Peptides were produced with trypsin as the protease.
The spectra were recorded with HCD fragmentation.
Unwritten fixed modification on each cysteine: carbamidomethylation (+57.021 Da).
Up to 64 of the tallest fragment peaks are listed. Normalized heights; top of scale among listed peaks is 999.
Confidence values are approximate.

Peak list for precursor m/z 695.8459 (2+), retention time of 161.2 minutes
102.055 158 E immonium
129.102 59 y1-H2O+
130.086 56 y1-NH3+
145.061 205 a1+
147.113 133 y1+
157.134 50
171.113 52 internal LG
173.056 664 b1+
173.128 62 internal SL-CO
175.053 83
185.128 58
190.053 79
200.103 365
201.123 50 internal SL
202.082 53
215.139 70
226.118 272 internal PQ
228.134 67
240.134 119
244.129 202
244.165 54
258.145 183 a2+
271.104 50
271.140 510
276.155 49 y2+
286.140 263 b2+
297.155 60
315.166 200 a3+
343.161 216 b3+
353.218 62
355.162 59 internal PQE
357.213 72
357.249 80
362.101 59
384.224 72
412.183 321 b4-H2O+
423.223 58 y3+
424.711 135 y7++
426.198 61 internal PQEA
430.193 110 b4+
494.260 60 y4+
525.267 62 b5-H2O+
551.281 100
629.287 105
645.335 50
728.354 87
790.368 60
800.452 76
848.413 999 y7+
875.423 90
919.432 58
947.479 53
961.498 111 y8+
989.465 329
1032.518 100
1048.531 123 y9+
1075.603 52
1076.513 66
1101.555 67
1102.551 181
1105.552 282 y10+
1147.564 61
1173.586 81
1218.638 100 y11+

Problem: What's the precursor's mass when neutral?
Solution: It is 1389.677 Da, since (m/z − 1.00728) × 2 gives that value.

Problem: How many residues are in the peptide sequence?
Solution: The peptide is 12 residues long.

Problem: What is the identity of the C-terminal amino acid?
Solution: That is lysine (K).

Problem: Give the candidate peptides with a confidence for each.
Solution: [+43.0058]-ELGSLPQEAFEK
Conf.: almost certain

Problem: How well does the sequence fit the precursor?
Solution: The theoretical value, m/z 695.8461, yields a relative error of -0.3 ppm.